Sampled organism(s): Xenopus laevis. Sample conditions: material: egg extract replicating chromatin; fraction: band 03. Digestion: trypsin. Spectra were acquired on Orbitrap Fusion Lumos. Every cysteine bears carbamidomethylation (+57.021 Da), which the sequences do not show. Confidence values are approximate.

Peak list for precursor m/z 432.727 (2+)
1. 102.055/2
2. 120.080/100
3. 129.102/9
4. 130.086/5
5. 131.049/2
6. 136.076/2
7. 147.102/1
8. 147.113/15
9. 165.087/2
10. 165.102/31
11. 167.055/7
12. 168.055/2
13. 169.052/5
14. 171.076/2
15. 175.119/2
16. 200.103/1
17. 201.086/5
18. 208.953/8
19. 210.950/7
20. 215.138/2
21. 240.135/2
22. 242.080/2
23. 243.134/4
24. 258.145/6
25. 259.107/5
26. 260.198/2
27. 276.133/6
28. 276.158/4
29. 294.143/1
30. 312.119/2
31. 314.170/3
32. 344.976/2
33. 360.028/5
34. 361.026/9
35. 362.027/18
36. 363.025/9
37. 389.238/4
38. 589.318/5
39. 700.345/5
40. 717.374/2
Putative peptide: FQAELEK
Reliability: firm, 99%
Lower-ranked matches: none found
Modifications: none; Monoisotopic mass: 863.4389 Da; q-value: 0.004; Observed mass: 863.439 Da; Stretches of unproven order: A3-E4
Ion assignments: 102.055: immonium E; 120.080: immonium F; 129.102: y(1)-H2O; 130.086: y(1)-NH3; 147.113: y(1); 200.103: internal-QA; 201.086: internal-AE; 215.138: internal-EL-CO; 243.134: internal-EL; 258.145: y(2)-H2O; 259.107: b(2)-NH3; 276.133: b(2); 276.158: y(2); 314.170: internal-AEL; 389.238: y(3); 589.318: y(5); 700.345: y(6)-NH3; 717.374: y(6)